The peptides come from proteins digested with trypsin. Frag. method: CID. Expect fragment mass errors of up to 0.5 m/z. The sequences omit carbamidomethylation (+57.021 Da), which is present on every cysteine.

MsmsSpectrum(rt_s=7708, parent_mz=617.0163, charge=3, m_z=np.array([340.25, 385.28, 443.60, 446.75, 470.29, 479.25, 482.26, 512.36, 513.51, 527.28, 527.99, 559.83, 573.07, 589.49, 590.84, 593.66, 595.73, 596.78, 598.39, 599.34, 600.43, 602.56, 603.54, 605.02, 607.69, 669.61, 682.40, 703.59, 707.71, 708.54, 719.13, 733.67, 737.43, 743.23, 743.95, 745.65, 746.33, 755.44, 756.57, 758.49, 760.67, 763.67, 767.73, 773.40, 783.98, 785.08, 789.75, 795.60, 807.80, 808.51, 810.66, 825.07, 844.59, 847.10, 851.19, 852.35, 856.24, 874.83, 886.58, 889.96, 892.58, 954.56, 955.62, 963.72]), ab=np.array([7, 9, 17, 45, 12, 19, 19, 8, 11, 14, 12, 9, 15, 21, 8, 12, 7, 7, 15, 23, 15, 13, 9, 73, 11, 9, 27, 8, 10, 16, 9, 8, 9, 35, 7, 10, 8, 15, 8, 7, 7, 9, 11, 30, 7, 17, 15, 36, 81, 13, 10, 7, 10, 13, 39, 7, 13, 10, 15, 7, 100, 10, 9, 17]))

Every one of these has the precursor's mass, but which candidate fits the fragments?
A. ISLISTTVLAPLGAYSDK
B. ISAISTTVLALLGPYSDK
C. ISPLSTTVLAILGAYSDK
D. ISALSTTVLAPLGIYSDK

Answer D: ISALSTTVLAPLGIYSDK. Matching the b and y ions to the spectrum gives 2 for A, 11 for B, 3 for C and 13 for D.

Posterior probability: 99%
Interpreted peaks: 892.58 y8, 446.75 y8++, 795.60 y7, 773.40 b8, 682.40 y6, 479.25 b10++, 482.26 y9++, 963.72 y9, 886.58 b9, 755.44 b8-H2O, 789.75 y15++, 527.99 b11++, 669.61 b14++, 385.28 b4, 512.36 y4, 756.57 b8-H2O iso1, 825.07 y16++